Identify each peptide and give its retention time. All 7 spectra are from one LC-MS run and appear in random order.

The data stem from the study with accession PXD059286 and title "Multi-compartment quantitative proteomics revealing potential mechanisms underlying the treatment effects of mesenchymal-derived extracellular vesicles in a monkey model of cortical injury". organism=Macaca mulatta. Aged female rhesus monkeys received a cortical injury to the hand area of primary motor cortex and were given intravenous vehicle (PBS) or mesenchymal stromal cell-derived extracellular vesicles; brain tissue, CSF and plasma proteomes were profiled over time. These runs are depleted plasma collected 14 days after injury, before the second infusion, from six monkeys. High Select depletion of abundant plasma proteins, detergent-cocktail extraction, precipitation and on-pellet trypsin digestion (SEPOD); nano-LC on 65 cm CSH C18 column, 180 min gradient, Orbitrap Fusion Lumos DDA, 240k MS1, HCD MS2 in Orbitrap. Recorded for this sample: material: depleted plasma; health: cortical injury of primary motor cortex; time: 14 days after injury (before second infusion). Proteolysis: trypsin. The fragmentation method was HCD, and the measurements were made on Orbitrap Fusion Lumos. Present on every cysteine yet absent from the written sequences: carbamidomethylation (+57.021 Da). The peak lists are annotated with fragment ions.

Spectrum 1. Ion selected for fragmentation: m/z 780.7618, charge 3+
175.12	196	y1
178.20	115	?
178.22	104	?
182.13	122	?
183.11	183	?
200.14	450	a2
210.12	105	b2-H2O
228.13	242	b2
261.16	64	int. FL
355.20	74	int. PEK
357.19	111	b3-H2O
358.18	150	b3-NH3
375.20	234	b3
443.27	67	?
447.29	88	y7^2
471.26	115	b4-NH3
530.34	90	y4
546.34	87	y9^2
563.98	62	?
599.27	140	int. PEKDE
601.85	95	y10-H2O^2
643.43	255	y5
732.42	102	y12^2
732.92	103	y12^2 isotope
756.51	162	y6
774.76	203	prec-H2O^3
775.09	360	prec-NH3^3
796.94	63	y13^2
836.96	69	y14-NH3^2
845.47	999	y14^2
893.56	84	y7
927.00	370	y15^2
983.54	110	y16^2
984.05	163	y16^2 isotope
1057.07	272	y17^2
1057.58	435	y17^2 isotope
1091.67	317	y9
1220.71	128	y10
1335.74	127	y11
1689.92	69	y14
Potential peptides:
1. QVFLYPEKDEPTHILNIKR [confident, 99%]
tR = 73.7 min

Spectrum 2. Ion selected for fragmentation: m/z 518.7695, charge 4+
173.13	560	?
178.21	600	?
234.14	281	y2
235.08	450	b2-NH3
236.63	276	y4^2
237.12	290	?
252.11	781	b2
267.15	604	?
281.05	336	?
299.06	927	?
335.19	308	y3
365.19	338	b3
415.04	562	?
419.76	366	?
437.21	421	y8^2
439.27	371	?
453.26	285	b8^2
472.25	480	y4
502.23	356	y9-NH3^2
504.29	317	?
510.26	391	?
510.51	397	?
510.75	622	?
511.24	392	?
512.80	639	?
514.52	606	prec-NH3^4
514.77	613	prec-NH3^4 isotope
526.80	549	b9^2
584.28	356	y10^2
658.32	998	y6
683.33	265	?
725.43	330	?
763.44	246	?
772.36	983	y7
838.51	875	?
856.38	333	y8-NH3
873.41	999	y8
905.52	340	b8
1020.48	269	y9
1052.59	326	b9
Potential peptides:
1. NHLKLEGLFFTNGEHTSK [confident, 99%]
tR = 64.9 min

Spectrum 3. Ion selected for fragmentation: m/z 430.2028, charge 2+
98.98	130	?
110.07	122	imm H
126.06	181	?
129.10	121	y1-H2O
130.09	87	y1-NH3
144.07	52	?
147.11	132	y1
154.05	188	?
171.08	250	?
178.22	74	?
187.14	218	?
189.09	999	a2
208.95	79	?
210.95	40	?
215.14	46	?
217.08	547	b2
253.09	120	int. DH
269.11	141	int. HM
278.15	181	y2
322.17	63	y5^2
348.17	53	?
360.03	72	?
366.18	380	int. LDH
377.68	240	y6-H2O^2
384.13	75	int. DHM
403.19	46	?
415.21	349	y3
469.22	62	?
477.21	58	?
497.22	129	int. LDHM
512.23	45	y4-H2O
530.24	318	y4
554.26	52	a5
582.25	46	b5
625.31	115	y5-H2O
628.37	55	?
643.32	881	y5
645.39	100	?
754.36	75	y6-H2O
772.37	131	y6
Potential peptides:
1. SELDHMK [confident, 99%]
tR = 23.7 min

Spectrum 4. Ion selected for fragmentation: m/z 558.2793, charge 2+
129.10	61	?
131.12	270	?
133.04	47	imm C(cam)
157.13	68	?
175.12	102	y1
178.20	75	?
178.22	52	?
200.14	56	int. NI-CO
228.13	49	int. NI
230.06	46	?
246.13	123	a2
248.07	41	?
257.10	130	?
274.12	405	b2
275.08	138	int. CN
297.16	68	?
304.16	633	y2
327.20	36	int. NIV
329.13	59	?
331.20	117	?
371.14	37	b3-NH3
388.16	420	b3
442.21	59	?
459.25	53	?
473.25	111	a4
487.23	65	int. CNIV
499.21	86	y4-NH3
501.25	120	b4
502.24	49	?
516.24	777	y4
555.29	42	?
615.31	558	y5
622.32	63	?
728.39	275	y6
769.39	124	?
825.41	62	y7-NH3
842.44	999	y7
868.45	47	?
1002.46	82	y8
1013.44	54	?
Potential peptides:
1. LCNIVPDER [confident, 99%]
tR = 45.0 min

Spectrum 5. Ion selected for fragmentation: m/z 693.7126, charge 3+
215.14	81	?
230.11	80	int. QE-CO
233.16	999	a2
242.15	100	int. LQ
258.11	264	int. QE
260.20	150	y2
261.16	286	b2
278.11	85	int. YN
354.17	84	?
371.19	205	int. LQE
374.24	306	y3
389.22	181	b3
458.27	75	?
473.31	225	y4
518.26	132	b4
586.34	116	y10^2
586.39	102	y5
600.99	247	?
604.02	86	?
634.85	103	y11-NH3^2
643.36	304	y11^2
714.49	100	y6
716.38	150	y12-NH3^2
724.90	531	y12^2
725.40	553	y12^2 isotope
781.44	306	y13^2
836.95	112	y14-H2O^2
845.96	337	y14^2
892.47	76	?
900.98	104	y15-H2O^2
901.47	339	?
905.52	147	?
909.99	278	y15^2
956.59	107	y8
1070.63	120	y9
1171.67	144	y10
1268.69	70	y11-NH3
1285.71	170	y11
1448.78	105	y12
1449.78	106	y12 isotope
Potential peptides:
1. FLQEIYNTNNQKIVNLK [confident, 99%]
tR = 82.0 min

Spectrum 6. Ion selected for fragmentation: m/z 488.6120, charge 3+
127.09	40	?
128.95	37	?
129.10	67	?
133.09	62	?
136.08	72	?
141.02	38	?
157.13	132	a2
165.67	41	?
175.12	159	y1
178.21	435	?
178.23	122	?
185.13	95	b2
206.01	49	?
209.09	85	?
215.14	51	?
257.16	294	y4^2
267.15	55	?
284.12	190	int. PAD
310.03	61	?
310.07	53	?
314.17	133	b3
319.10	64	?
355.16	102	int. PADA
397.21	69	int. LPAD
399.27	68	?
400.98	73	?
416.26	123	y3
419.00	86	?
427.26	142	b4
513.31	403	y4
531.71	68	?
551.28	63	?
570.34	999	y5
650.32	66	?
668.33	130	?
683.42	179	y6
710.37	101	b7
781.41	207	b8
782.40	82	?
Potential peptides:
1. LAELPADALGPLQR [confident, 99%]
tR = 100.3 min

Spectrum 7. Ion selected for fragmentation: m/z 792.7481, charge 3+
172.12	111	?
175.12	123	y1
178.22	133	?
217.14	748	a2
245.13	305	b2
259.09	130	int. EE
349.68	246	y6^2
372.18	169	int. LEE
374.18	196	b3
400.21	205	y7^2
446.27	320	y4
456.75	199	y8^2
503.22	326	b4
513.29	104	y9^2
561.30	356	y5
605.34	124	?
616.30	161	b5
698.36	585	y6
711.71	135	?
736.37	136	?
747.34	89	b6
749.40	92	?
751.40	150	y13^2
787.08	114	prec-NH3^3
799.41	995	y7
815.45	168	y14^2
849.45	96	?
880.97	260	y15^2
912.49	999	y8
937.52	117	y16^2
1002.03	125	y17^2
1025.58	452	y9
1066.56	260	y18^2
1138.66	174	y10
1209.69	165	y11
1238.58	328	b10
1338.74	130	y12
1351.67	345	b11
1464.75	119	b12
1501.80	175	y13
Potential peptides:
1. MLEEIMKYEALILTHDASIR [confident, 99%]
tR = 139.9 min